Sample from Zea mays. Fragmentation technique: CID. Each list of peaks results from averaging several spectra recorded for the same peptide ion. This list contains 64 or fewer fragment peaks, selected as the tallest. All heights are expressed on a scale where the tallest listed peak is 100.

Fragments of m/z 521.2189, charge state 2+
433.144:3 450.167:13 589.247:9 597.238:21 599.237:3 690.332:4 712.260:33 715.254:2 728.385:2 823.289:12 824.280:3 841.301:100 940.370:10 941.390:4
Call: TVEDFC(cam)DR
Match probability: 99%
Alternatives: nothing close
PTMs: carbamidomethylation on C6 | Calculated monoisotopic mass: 1040.4233 Da | Share of listed intensity explained: 89% | Residues whose order the peaks leave open: C6-R8
Explained peaks:
| m/z | ion |
|---|---|
| 433.14 | y3-NH3 |
| 450.17 | y3 |
| 597.24 | y4 |
| 712.26 | y5 |
| 823.29 | y6-H2O |
| 824.28 | y6-NH3 |
| 841.30 | y6 |
| 940.37 | y7 |